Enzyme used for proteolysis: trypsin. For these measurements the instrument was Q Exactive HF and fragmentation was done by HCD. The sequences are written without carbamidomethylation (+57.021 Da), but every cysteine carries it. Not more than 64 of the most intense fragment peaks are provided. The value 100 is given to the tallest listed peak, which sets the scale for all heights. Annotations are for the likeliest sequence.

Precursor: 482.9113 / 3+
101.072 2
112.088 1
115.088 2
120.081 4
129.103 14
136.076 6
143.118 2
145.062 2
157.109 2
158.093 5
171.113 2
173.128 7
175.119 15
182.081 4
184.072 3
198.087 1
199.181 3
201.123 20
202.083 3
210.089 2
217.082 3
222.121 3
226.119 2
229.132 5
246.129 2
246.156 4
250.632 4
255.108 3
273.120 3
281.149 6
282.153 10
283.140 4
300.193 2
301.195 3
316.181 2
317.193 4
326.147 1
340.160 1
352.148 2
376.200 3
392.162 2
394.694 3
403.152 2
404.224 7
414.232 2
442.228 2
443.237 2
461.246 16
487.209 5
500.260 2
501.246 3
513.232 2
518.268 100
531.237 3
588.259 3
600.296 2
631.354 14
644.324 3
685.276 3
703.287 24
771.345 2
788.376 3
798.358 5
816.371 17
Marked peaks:
175.119	y1 +R
246.156	y2 +A
317.193	y3 +A
404.224	y4 +S
461.246	y5 +G
518.268	y6 +G
631.354	y7 +L
316.181	y7 2+
487.209	b5
588.259	b6 +T
703.287	b7 +D
352.148	b7 2+
816.371	b8 +L
157.109	y1-H2O
158.093	y1-NH3
229.132	y2-NH3
443.237	y5-H2O
222.121	y5-H2O 2+
500.260	y6-H2O
501.246	y6-NH3
250.632	y6-H2O 2+
283.140	b3-H2O
340.160	b4-H2O
685.276	b7-H2O
798.358	b8-H2O
145.062	a2
788.376	a8
143.118	internal LG-CO
171.113	internal LG
184.072	internal GGS-H2O
202.083	internal GGS
217.082	internal TD
273.120	internal GGSA
112.088	imm R-NH3
Sequences that fit:
1. GDKGETDLLGGSAAR [very strong, 99%]
PTMs: none
Monoisotopic mass: 1445.7110 Da
Precursor error: +0.7 ppm
Matched intensity: 69%
Precursor neutral mass: 1445.712 Da